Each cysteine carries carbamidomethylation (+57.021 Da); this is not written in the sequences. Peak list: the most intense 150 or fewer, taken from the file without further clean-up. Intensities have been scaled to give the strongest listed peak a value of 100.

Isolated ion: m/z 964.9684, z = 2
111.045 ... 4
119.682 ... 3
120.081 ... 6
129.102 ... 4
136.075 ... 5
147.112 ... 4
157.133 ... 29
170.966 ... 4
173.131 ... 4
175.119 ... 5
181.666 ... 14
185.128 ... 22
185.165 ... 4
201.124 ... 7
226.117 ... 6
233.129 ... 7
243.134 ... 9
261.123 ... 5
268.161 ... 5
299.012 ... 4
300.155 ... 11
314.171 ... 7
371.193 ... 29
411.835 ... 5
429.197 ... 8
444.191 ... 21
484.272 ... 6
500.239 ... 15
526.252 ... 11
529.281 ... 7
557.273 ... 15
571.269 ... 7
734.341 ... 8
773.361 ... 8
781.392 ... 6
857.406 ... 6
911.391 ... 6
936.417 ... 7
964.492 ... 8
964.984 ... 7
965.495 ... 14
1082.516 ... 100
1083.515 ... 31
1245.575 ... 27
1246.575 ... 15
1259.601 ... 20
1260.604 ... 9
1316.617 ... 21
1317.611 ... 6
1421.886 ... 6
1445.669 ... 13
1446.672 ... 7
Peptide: AIADIEAYPQW(diox)ISEYK
Assignment confidence: 85%
Chemical formula: C89H129N19O29 | Calculated mass: 1927.9204 Da | Precursor error: +1.0 ppm | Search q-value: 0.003 | Protein: Conserved protein TB16.3 (TB16.3, O53519) | Protein positions: 21-36 | Precursor neutral mass: 1927.922 Da
Peak annotations: y(1)-H2O 129.102, imm(Y) 136.075, y(1) 147.112, a(2) 157.133, b(2) 185.128, int. IS 201.124, int. PQ 226.117, int. YP-CO 233.129, int. IE 243.134, int. YP 261.123, int. IAD 300.155, int. IEA 314.171, b(4) 371.193, int. ADIE 429.197, int. PQW(diox) 444.191, b(5) 484.272, y(4) 526.252, int. PQW(diox)I 557.273, y(6) 857.406, y(8) 1082.516, y(8) isotope 1083.515, y(9) 1245.575, y(9) isotope 1246.575, y(10) 1316.617, y(10) isotope 1317.611, y(11) 1445.669, y(11) isotope 1446.672

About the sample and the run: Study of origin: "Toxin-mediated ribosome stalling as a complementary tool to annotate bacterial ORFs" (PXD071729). The analysed material came from Mycobacterium tuberculosis H37Rv. Proteolysis: trypsin. Mass spectrometer: Orbitrap Eclipse.